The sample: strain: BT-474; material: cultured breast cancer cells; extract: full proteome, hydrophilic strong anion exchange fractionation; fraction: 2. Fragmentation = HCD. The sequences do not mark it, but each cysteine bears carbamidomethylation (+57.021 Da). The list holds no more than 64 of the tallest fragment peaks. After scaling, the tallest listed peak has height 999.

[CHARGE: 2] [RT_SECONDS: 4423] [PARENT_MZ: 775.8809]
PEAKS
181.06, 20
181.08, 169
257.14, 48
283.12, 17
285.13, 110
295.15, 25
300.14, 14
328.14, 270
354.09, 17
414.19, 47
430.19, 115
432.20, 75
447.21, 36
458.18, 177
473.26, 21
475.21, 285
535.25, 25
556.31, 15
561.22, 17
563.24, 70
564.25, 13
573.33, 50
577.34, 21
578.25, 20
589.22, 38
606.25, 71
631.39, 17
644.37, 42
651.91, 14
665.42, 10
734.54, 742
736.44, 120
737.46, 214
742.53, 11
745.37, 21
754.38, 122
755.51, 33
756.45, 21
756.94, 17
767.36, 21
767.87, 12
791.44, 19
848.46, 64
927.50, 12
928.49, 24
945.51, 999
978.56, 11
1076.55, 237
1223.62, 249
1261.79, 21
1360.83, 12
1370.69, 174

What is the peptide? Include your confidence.
[Carbamyl]-HFFMPGFAPLTSR
Match confidence: 0.99

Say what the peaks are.
y5+ = 573.33 | y6+ = 644.37 | y7+ = 791.44 | y8+ = 848.46 | y9+ = 945.51 | y9++ = 473.26 | y10+ = 1076.55 | y11+ = 1223.62 | y12+ = 1370.69 | b2+ = 328.14 | b3+ = 475.21 | b4+ = 606.25 | y5-NH3+ = 556.31 | y9-H2O+ = 927.50 | y9-NH3+ = 928.49 | a2+ = 300.14 | a3+ = 447.21 | a4+ = 578.25 | p-NH3++ = 767.36